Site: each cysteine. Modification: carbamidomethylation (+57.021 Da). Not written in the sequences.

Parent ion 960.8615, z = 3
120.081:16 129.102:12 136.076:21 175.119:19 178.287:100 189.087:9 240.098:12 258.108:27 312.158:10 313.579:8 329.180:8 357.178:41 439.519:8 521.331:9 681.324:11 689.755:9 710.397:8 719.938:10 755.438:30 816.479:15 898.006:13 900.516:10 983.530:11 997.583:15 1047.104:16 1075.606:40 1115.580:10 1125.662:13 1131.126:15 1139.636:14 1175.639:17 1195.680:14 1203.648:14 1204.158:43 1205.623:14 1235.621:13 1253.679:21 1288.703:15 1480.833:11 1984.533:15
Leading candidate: STSVVEQGGIQTVDQLIKELPELLQR
Confidence: 0.90
Other candidates: none in contention
PTMs: none | Monoisotopic mass: 2879.5604 Da | Precursor mass error: +0.8 ppm | Share of listed intensity explained: 45% | Cleavages seen: 11 of 25 | Organism: Mus musculus | Measured neutral mass: 2879.563 Da | Stretches of unproven order: S1-T2, S3-V4, G9-Q11, T12-I17, E19-L20, P21-Q25
Peak identities: y21²⁺ (1204.158) | b4-H2O (357.178) | y19²⁺ (1075.606) | y6 (755.438) | b3-H2O (258.108) | y22²⁺ (1253.679) | y1 (175.119) | y18²⁺ (1047.104) | y20-NH3²⁺ (1131.126) | y8 (997.583) | y20²⁺ (1139.636) | y15²⁺ (898.006) | y9 (1125.662) | b2 (189.087) | internal-QTV (329.180)

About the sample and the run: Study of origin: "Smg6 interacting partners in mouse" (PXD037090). Species: Mus musculus. The study asks how the NMD endonuclease SMG6 acts in male germ cells and whether it links to the chromatoid body and the piRNA pathway. Testis lysates from adult mice were immunoprecipitated with anti-SMG6, anti-SMG7 or rabbit IgG control, and the bound proteins were identified by mass spectrometry. Conditions of this sample: material: chromatoid body from testis; genotype: control (Smg6 floxed, Ngn3-Cre negative); extract: DDX4 immunoprecipitation (chromatoid body isolation). Digestion of the proteins employed trypsin. The instrument was LTQ Orbitrap Elite, and the fragmentation method was HCD.